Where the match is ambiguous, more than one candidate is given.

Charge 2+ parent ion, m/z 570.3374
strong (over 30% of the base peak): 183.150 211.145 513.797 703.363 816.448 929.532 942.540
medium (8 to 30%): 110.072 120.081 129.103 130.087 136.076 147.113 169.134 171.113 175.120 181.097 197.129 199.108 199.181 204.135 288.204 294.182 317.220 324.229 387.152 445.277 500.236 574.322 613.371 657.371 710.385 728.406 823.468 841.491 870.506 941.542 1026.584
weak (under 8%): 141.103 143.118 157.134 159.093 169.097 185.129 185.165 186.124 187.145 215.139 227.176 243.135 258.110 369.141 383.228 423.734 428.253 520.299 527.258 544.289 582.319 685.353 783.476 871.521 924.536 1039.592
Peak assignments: 129.103 -> y1-H2O | 130.087 -> y1-NH3 | 143.118 -> internal LG-CO | 147.113 -> y1 | 171.113 -> internal LG | 183.150 -> a2 | 186.124 -> y2-H2O | 199.181 -> internal LI-CO | 204.135 -> y2 | 211.145 -> b2 | 215.139 -> internal IE-CO | 227.176 -> internal LI | 243.135 -> internal IE | 258.110 -> internal EQ | 317.220 -> y3 | 324.229 -> b3 | 369.141 -> internal EEQ-H2O | 387.152 -> internal EEQ | 428.253 -> y4-NH3 | 445.277 -> y4 | 500.236 -> internal IEEQ | 513.797 -> y9 2+ | 574.322 -> y5 | 582.319 -> internal PLIEE | 685.353 -> y6-H2O | 703.363 -> y6 | 816.448 -> y7 | 929.532 -> y8 | 1026.584 -> y9
Candidate peptides: {"LPLIEEQLGK": "99%"}
Elemental formula: C52H90N12O16 | Monoisotopic mass: 1138.6598 Da | Error: +0.4 ppm | Share of listed intensity explained: 62% | Backbone bonds with an ion: 9 of 9 | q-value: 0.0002

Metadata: Cleaved with trypsin. Peptides were fragmented with HCD.